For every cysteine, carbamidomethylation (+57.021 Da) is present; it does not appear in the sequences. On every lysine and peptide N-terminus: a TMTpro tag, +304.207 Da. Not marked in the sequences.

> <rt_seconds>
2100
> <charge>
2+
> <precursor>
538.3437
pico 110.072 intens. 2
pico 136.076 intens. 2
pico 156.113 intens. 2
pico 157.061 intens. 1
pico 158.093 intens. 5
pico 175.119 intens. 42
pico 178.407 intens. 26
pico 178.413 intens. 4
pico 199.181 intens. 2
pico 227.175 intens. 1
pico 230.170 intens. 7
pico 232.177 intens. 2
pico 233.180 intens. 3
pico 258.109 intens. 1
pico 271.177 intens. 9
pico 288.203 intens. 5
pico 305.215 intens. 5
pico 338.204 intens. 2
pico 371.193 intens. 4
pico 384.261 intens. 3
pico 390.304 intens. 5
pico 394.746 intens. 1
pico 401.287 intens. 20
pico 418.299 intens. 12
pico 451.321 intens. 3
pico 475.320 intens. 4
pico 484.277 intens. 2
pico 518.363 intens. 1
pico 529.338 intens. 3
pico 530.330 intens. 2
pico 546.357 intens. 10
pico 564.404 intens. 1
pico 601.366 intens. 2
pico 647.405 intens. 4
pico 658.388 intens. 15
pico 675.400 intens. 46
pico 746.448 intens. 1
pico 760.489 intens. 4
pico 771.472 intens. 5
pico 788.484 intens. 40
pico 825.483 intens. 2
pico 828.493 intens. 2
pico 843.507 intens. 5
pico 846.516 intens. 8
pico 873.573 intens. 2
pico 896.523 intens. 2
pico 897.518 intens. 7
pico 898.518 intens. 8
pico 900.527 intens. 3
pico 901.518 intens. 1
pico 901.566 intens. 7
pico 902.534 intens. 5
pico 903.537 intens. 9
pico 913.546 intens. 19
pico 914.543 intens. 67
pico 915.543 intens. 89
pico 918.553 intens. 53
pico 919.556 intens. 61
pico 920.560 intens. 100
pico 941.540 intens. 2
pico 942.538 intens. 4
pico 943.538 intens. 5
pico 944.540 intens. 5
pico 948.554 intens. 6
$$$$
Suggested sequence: LGAELIR - fair, 70%; IGAELLR - speculative, 15%; IGAELIR - speculative, 15%
Mass alone cannot separate the I and L versions.
Measured neutral mass: 1074.673 Da
Fragment ions (top candidate): b4 = 675.400; y1 = 175.119; b5 = 788.484; y3 = 401.287; y6 = 658.388; b1 = 418.299; b3 = 546.357; y2-17 = 271.177; b6 = 901.566; whole tag = 305.215; y1-17 = 158.093; y2 = 288.203; a1 = 390.304; b2 = 475.320; a4 = 647.405; a5 = 760.489; internal GAEL = 371.193; precursor-18(2+) = 529.338; y3-17 = 384.261; a6 = 873.573; y5 = 601.366; y4 = 530.330; internal GAE = 258.109; a3 = 518.363

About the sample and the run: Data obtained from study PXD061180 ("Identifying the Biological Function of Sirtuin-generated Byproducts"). Sample source (organism): Homo sapiens. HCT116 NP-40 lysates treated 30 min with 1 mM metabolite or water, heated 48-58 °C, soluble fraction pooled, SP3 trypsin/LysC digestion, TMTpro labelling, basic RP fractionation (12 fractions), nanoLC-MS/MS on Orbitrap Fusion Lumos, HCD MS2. Sample conditions: strain: HCT116; material: cell lysate; extract: soluble fraction after 48-58 °C heat gradient; multiplexed treatments: water control, O-acetyl-ADP-ribose, ADP-ribose, nicotinamide, NAD, AMP (1 mM each). Protein cleavage by trypsin. Data were collected with HCD fragmentation on Orbitrap Fusion Lumos.